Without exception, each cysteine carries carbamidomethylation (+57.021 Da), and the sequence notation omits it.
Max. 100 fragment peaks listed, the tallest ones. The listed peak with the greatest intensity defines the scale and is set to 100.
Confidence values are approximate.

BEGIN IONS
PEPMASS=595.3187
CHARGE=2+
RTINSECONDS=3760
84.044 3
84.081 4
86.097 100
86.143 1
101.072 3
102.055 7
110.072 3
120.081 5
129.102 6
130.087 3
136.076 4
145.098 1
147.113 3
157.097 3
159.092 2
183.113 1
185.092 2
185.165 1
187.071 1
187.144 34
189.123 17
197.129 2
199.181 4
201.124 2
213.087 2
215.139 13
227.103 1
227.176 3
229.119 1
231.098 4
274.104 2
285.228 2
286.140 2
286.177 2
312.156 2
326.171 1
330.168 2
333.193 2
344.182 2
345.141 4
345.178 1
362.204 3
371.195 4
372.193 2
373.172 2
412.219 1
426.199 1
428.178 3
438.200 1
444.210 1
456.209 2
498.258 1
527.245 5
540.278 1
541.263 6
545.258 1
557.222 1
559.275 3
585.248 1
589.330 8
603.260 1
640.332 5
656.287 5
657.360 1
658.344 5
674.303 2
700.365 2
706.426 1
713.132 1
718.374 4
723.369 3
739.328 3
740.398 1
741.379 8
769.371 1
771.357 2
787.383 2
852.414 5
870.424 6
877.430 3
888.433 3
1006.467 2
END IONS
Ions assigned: y2 189.123, b2 215.139, b3 286.177, b6 559.275, b7 658.344, b9 888.433, b2-H2O 197.129, b5-H2O 412.219, b6-H2O 541.263, b7-H2O 640.332, b8-H2O 741.379, b9-H2O 870.424, a2 187.144, int. VT-H2O 183.113, int. GQ[+0.9840] 187.071, int. IL-CO 199.181, int. VT 201.124, int. TE-H2O 213.087, int. IL 227.176, int. Q[+0.9840]V 229.119, int. TE 231.098, int. SGQ[+0.9840] 274.104, int. GQ[+0.9840]V 286.140, int. Q[+0.9840]VT-H2O 312.156, int. TEI-H2O 326.171, int. Q[+0.9840]VT 330.168, int. TEI 344.182, int. ASGQ[+0.9840] 345.141, int. SGQ[+0.9840]V 373.172, imm(E-H2O) 84.044, imm(L/I) 86.097, imm(E) 102.055
Possible peptides:
1. TIASGQ[+0.9840]VTEILG (prob. 0.98)
Mods: deamidation on Q6
Chemical formula: C51H88N12O20
Theoretical neutral mass: 1188.6238 Da
Explained intensity: 67%
Bond coverage: 6 of 11
Order not shown by the fragments: T1-I2, S4-Q6, T8-E9, L11-G12

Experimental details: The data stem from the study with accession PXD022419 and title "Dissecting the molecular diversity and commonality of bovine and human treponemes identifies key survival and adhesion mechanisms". Conditions of this sample: organism: Treponema phagedenis; material: cell pellet. The protease here was trypsin. Instrument used: Q Exactive.